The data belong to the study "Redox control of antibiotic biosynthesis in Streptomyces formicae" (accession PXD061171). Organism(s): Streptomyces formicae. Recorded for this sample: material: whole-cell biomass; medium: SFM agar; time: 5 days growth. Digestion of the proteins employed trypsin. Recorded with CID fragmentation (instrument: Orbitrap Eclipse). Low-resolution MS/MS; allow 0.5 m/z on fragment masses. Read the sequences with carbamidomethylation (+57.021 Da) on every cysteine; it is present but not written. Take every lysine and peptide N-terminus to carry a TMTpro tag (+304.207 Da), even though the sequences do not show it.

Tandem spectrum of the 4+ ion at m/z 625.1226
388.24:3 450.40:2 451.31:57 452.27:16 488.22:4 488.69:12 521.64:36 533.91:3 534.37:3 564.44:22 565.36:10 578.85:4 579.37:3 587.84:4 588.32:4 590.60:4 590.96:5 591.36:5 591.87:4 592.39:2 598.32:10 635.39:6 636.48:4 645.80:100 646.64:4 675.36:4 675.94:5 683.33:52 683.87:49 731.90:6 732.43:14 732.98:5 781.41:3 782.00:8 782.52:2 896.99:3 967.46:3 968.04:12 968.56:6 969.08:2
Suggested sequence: TEVKDPALVDDAALK (near certain)
Elemental formula: C93[13C]21H192N20[15N]6O34
Monoisotopic mass: 2496.4621 Da
Precursor mass error: -0.3 ppm
Explained intensity: 26%
Bonds covered: 5 of 14
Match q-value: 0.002
Source protein: Phosphotransferase system IIB component (KY5_3042c, A0A291Q8D2)
Position in protein: 30-44
Residues whose order the peaks leave open: T1-A7, V9-A12
Peak labels:
451.31	y1
452.27	y1 13C
564.44	y2
565.36	y2 13C
635.39	y3
675.36	b7 2+
732.43	b8 2+